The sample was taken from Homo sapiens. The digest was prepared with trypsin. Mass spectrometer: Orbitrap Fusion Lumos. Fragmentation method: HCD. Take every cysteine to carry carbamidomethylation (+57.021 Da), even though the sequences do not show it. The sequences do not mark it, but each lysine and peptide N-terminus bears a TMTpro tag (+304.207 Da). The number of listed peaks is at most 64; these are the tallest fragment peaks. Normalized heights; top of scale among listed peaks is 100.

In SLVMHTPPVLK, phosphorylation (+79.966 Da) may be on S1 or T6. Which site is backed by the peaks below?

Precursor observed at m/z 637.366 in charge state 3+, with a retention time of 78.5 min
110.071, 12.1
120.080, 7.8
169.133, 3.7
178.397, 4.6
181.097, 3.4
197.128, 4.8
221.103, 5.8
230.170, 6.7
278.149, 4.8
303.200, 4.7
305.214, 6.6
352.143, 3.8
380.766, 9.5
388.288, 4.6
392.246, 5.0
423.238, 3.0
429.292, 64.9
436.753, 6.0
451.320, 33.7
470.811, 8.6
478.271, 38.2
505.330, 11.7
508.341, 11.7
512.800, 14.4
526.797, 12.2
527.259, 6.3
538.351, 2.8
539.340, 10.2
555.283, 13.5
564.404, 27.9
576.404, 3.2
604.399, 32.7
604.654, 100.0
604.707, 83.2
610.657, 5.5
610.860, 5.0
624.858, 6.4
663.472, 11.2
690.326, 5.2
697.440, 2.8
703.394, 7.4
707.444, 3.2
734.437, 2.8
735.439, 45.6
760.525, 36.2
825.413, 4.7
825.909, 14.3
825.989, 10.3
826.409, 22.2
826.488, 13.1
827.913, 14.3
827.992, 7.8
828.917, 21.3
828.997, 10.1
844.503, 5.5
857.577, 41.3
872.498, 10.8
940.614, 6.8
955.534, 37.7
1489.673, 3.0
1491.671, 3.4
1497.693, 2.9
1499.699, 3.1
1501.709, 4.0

It sits on T6: SLVMHT[+79.9663]PPVLK. b2 at 505.330, b3 at 604.399 and b4 at 735.439 can be matched with the modification on T6, but not with it on S1.

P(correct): 99%
Fragment annotation: 110.071 -> immonium H; 169.133 -> int PV-28; 197.128 -> int PV; 305.214 -> intact tag; 380.766 -> y4(2+); 392.246 -> b1; 429.292 -> y5(2+); 436.753 -> b5(2+); 451.320 -> y1; 470.811 -> y6-98(2+); 478.271 -> b6-98(2+); 505.330 -> b2; 526.797 -> b7-98(2+); 527.259 -> b6(2+); 539.340 -> y7-98(2+); 564.404 -> y2; 576.404 -> a3; 604.399 -> b3; 604.707 -> prec-98(3+); 624.858 -> b9-98(2+); 663.472 -> y3; 707.444 -> a4; 735.439 -> b4; 760.525 -> y4; 844.503 -> a5; 857.577 -> y5; 872.498 -> b5; 940.614 -> y6-98; 955.534 -> b6-98